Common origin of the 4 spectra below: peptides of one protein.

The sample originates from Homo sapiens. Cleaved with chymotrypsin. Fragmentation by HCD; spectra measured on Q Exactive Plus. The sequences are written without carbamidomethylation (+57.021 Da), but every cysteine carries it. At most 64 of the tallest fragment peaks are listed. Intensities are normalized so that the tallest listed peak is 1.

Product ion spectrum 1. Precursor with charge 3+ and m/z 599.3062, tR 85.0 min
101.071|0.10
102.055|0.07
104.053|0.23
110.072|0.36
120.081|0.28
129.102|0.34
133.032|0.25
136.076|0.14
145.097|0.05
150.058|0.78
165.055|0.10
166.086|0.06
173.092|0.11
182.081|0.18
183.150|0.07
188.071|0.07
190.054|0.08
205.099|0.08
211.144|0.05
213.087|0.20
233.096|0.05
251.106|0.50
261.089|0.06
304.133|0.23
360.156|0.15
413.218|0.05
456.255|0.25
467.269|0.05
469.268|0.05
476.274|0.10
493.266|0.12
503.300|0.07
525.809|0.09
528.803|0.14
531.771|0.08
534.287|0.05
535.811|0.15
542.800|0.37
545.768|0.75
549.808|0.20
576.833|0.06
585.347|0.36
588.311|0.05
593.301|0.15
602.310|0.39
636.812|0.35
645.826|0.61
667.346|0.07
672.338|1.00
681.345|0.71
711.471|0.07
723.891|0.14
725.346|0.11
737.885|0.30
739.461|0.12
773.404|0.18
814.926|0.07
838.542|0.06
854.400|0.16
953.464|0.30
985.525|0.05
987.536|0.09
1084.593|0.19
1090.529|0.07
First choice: RLADGPDEVHLSAIATM
Confidence: 0.99
Lower-ranked matches: nothing close
Explained peaks: b13-H2O++ 672.338, y1 150.058, b10++ 545.768, b13++ 681.345, b12++ 645.826, y2 251.106, b11++ 602.310, H immonium 110.072, b9 953.464, b14++ 737.885, b4 456.255, y3-H2O 304.133, M immonium 104.053, internal PD 213.087, b15++ 773.404, b8 854.400, y6 593.301, internal AT 173.092, E immonium 102.055, b10 1090.529, b16-H2O++ 814.926, y8-H2O++ 413.218, y2-H2O 233.096, internal AT-CO 145.097

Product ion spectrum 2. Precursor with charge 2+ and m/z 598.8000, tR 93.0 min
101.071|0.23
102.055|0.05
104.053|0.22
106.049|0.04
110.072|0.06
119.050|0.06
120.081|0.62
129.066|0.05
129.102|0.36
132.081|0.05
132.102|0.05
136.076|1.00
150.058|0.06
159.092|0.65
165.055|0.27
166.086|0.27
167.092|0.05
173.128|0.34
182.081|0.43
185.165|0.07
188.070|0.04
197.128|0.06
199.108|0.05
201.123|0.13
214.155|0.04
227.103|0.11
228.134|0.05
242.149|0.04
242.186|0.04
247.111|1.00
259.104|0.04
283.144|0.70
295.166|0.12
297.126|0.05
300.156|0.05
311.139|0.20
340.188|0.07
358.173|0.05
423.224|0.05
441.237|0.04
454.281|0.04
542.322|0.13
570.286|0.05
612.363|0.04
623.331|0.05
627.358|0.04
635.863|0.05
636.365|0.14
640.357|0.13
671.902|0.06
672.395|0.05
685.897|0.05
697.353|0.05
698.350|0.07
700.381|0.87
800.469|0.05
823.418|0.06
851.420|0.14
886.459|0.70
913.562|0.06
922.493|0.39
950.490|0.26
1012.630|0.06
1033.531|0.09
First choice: YFWPRTVPM
Confidence: 0.99
Lower-ranked matches: nothing close
Explained peaks: Y immonium 136.076, y2 247.111, y6 700.381, y7 886.459, a2 283.144, W immonium 159.092, F immonium 120.081, a7 922.493, internal TV-CO 173.128, b7 950.490, M immonium 104.053, b2 311.139, b6 851.420, internal TV 201.123, y8 1033.531, y1 150.058, internal VP 197.128

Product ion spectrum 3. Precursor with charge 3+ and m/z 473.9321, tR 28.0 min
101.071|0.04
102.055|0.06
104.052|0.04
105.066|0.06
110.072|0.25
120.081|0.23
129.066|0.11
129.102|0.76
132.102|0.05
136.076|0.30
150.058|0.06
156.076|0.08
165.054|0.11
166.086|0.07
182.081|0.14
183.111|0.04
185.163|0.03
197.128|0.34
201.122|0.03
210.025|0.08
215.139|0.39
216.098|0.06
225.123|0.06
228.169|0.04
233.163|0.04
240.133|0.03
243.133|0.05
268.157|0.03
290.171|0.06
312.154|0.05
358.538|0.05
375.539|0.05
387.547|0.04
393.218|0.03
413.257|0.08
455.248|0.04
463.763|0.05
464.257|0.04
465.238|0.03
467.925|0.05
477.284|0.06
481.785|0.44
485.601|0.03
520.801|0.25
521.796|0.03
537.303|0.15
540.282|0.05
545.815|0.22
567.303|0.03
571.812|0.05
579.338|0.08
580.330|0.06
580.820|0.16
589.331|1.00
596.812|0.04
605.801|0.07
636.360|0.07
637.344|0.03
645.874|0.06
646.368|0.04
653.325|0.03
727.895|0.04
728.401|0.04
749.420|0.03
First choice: EISQGRLGPGRIH
Confidence: 0.99
Lower-ranked matches: nothing close
Explained peaks: y11++ 589.331, y9++ 481.785, a2 215.139, H immonium 110.072, y10++ 545.815, y11-NH3++ 580.820, y10-NH3++ 537.303, y5 579.338, y1 156.076, y6 636.360, y5++ 290.171, y11-H2O++ 580.330, a1 102.055, b2-H2O 225.123, internal SQ 216.098, y12++ 645.874, precursor-H2O+++ 467.925, b3-H2O 312.154, b2 243.133, Q immonium 101.071, internal IS-H2O 183.111, internal IS 201.122

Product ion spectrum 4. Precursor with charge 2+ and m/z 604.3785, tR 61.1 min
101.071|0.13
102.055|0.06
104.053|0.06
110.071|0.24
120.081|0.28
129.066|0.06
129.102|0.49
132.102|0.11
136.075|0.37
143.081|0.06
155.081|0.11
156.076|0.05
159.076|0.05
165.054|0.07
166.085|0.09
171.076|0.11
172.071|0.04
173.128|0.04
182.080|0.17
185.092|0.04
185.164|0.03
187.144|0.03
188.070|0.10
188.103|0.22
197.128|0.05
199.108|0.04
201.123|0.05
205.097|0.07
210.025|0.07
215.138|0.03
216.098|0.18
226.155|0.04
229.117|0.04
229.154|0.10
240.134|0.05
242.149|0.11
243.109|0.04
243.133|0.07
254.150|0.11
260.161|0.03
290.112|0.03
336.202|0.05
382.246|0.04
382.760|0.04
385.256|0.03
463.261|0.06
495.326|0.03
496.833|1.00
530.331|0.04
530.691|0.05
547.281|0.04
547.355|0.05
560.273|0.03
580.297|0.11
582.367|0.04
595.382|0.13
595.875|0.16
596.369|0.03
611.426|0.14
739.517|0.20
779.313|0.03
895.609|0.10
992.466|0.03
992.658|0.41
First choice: NTPGVKIIRPL
Confidence: 0.99
Lower-ranked matches: nothing close
Explained peaks: y9++ 496.833, y9 992.658, a2 188.103, y6 739.517, b2 216.098, y5 611.426, y1 132.102, internal PGV 254.150, internal PG 155.081, y2 229.154, y8 895.609, y10++ 547.355, internal TP 199.108, internal PGVK 382.246, y3 385.256, internal PGVKI 495.326

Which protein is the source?
Acyl-CoA dehydrogenase family member 11 (ACAD11, Q709F0).

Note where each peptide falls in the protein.
YFWPRTVPM (262-270), NTPGVKIIRPL (575-585), EISQGRLGPGRIH (622-634), RLADGPDEVHLSAIATM (751-767).

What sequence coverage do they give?
Coverage 6% (50/780 residues).